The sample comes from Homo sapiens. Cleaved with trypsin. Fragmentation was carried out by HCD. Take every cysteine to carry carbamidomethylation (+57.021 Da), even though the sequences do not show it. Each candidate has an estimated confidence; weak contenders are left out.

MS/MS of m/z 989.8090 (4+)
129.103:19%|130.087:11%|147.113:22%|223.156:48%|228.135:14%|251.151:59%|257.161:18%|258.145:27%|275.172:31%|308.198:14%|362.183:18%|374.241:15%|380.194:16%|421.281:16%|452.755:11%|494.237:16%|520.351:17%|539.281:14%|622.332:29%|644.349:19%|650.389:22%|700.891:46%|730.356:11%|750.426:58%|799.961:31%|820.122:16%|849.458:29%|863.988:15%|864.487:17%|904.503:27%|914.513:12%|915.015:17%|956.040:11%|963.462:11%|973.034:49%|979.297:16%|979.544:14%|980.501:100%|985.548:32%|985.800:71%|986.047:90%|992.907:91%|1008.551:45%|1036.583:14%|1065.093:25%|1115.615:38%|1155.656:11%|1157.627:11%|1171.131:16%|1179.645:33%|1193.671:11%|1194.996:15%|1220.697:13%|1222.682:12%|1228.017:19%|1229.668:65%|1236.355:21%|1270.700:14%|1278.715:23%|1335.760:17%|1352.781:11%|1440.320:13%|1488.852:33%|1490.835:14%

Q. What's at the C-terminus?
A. Lysine, written K.

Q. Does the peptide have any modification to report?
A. Modifications to report: none.

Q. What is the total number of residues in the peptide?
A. 35 amino acid residues.

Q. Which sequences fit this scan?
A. HIENKNLMPPLLVVQTLAHNSTATLSVIRDYLVQK
Chance of being right: 90%

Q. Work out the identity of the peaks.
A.
mz,ion
129.103,y1-H2O
130.087,y1-NH3
147.113,y1
223.156,a2
228.135,int(NL)
251.151,b2
257.161,y2-H2O
258.145,y2-NH3
275.172,y2
308.198,int(PPL)
362.183,b3-H2O
374.241,y3
380.194,b3
421.281,int(PPLL)
494.237,b4
520.351,int(PPLLV)
539.281,b9++
622.332,b5
644.349,b11++
650.389,y5
700.891,b12++
750.426,b13++
799.961,b14++
849.458,b7
863.988,b15++
864.487,b15++ isotope
904.503,y16++
914.513,b16++
915.015,b16++ isotope
973.034,y17++
980.501,b8
985.548,p-NH3++++
985.800,p-NH3++++ isotope
986.047,p-NH3++++ 2nd isotope
992.907,y27+++
1008.551,y18++
1036.583,y28+++
1065.093,y19++
1115.615,y20++
1171.131,y21-NH3++
1179.645,y21++
1194.996,b32+++
1220.697,y10
1228.017,b33+++
1270.700,b34+++
1278.715,y23++
1440.320,y26++
1488.852,y27++